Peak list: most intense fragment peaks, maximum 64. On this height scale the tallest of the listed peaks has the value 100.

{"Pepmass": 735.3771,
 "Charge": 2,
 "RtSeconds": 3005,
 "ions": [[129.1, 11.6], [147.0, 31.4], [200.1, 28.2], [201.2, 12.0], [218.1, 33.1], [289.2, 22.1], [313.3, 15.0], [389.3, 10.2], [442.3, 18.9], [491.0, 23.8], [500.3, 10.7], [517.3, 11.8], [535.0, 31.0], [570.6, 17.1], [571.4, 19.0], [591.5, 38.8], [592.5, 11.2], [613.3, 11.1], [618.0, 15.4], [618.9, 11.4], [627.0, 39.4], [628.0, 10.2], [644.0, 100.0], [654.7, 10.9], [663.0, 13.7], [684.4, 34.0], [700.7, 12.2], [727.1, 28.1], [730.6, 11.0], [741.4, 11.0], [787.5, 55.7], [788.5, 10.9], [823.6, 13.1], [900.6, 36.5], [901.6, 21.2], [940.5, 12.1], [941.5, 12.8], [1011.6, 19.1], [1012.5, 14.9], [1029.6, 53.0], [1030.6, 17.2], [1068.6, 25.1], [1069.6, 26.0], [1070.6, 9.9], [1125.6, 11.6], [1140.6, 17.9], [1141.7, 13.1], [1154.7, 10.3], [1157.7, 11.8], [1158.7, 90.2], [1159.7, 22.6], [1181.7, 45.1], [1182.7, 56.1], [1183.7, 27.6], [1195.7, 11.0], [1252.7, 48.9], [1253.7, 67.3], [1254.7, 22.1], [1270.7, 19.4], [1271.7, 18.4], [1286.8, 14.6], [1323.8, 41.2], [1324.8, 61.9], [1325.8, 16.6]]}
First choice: AQIQQFHSQIAAQ
Chance of being right: 99%
Calculated mass: 1468.7423 Da
Precursor error: -1.8 ppm
Intensity explained: 38%
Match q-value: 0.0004
Observed mass: 1468.740 Da
Peptide ends: one end was not made by the enzyme
Matched peaks: [(129.1, "y1-H2O"), (147.0, "y1"), (200.1, "b2"), (218.1, "y2"), (289.2, "y3"), (313.3, "b3"), (535.0, "b9^2+"), (591.5, "b10^2+"), (627.0, "b11^2+ or y11-H2O^2+"), (940.5, "b8"), (1011.6, "y9-H2O"), (1012.5, "y9-H2O iso1"), (1029.6, "y9"), (1030.6, "y9 iso1"), (1068.6, "b9"), (1140.6, "y10-NH3"), (1141.7, "y10-NH3 iso1"), (1157.7, "y10"), (1181.7, "b10"), (1252.7, "b11"), (1270.7, "y11"), (1271.7, "y11 iso1"), (1323.8, "b12")]

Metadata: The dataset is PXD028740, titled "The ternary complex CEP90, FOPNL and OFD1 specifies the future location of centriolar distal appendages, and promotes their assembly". Taxonomy: Homo sapiens. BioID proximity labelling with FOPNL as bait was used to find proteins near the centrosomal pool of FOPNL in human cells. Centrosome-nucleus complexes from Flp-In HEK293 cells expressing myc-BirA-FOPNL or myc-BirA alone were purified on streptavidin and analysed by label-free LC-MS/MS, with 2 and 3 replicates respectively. Experimental condition: strain: HEK293 Flp-In T-REx; material: centrosome-nucleus complexes; extract: streptavidin pull-down (BioID). Peptides were produced with trypsin as the protease. MS2 spectra: CID, acquired on Orbitrap Fusion. MS2 resolution: low (0.5 m/z tolerance).